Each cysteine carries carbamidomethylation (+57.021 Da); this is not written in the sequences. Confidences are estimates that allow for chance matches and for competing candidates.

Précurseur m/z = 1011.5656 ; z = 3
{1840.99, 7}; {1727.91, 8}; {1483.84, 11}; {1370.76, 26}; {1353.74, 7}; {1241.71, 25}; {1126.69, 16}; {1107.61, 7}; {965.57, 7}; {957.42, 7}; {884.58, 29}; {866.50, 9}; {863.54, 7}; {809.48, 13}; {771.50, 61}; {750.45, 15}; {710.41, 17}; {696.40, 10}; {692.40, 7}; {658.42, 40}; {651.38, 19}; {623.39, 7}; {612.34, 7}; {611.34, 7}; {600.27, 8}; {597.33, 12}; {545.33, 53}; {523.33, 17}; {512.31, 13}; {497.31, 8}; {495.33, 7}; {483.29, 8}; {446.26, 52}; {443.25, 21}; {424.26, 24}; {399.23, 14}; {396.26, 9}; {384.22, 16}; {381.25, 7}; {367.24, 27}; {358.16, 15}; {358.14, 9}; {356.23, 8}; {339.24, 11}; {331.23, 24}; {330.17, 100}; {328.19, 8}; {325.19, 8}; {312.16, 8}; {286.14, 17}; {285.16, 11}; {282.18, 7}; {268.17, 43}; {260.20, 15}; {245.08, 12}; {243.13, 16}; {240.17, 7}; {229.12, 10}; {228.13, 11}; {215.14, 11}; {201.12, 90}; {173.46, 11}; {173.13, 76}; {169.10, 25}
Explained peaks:
b3: 330.17
b2: 201.12
a2: 173.13
y7: 771.50
y5: 545.33
y4: 446.26
int(PAV): 268.17
y6: 658.42
y8: 884.58
int(PAVV): 367.24
y12: 1370.76
y11: 1241.71
int(PA): 169.10
int(PAVVG): 424.26
y3: 331.23
b4: 443.25
b7: 710.41
int(VDA): 286.14
int(PAVVGV): 523.33
y10: 1126.69
int(LE): 243.13
y2: 260.20
int(LDE): 358.16
int(AVLD): 399.23
b8: 809.48
int(DE): 245.08
int(LE-CO): 215.14
int(GVGA): 285.16
int(VGA): 228.13
y13: 1483.84
int(LD): 229.12
b9: 866.50
int(DNQ): 358.14
int(VLD): 328.19
y15: 1727.91
b3-H2O: 312.16
int(LPA): 282.18
y12-NH3: 1353.74
b7-H2O: 692.40
b10: 965.57
b6: 611.34
y16: 1840.99
int(LPAV): 381.25
Possible identities:
- SLELPAVVGVGAVLDELEDNQILIVDALK 70%
- SLELPAVVGVGAVLDELEDNQILIVDAIK 25%
Observed mass: 3031.675 Da

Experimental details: The sample was prepared from Fusobacterium nucleatum subsp. nucleatum ATCC 23726. Enzymatic digestion was performed using trypsin. Measured on Orbitrap Fusion (HCD).